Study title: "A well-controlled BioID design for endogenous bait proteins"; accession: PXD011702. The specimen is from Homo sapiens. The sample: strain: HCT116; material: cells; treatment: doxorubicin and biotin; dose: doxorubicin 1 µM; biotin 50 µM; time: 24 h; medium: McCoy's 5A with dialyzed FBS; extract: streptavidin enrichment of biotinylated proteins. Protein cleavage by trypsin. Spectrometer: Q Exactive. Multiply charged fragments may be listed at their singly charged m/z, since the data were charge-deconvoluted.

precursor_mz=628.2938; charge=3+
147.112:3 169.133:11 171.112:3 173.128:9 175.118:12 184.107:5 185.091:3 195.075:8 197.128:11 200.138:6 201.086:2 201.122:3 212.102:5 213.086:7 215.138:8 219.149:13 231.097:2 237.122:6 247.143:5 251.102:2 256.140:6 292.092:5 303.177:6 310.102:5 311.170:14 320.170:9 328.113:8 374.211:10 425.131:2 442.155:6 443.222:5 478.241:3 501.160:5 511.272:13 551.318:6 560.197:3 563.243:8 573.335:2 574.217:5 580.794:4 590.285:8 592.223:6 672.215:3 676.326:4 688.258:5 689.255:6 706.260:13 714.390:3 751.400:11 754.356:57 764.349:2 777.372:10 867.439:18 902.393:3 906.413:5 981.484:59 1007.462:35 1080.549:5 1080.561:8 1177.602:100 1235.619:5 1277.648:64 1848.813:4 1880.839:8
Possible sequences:
#1 NPDDYTPVNIDGAHAQR (confidence 0.99)
Calculated monoisotopic mass: 1881.8606 Da
Bond coverage: 12 of 16
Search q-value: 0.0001
Protein's organism: Homo sapiens
Neutral mass: 1881.860 Da
Residues the ladder does not order: N1-P2, Y5-T6, G12-A13
Matched peaks: y11 (1177.602); y9 (981.484); y7 (754.356); y8 (867.439); int. PVN (311.170); y4 (511.272); b6 (706.260); y1 (175.118); int. PV-CO (169.133); int. PV (197.128); y3 (374.211); y6^2+ (320.170); b2-NH3 (195.075); int. PDD (328.113); int. PD (213.086); b4 (442.155); y4^2+ (256.140); y2 (303.177); int. PDDYT (592.223); b6-H2O (688.258); b3-NH3 (310.102); a2 (184.107); b2 (212.102); y10 (1080.549); y11-NH3^2+ (580.794); b8 (902.393); int. PD-CO (185.091); b4-NH3 (425.131)